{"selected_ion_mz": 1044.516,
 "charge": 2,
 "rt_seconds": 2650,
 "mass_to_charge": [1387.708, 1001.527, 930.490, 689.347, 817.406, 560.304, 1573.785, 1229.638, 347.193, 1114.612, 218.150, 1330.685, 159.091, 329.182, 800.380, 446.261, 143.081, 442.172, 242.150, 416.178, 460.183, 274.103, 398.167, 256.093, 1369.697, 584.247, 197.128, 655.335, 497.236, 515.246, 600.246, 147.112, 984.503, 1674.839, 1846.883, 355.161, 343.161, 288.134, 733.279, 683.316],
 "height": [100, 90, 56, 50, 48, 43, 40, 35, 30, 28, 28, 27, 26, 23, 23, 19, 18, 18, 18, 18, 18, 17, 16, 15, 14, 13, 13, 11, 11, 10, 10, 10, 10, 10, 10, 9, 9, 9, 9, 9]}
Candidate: AAVN(deam)GTWGTDIALQENVEAK
Confidence in the match: 98%
Not ruled out: none
Modified residues: deamidation on N4; Molecular formula: C90H142N24O33; Calculated monoisotopic mass: 2087.0171 Da; Cleavages seen: 17 of 19
Peak labels: 143.081 (b2) | 147.112 (y1) | 159.091 (Imm-W) | 218.150 (y2) | 242.150 (b3) | 256.093 (internal N(deam)GT-H2O) | 274.103 (internal N(deam)GT) | 288.134 (internal TW) | 329.182 (y3-H2O) | 343.161 (internal ENV) | 347.193 (y3) | 446.261 (y4) | 460.183 (internal N(deam)GTW) | 497.236 (b6-H2O) | 515.246 (b6) | 560.304 (y5) | 683.316 (b7-H2O) | 689.347 (y6) | 800.380 (y7-NH3) | 817.406 (y7) | 930.490 (y8) | 984.503 (y9-NH3) | 1001.527 (y9) | 1114.612 (y10) | 1229.638 (y11) | 1330.685 (y12) | 1369.697 (y13-H2O) | 1387.708 (y13) | 1573.785 (y14) | 1674.839 (y15) | 1846.883 (y17)

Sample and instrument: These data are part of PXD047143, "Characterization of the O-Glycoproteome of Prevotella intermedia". The sample was taken from Prevotella intermedia ATCC 25611 = DSM 20706. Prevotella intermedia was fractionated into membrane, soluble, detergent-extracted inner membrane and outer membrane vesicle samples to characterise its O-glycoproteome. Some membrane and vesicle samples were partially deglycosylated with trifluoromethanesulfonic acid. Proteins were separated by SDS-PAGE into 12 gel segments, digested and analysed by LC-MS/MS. Recorded for this sample: strain: ATCC 25611. Digestion protease: trypsin. Instrument of acquisition: Orbitrap Fusion Lumos.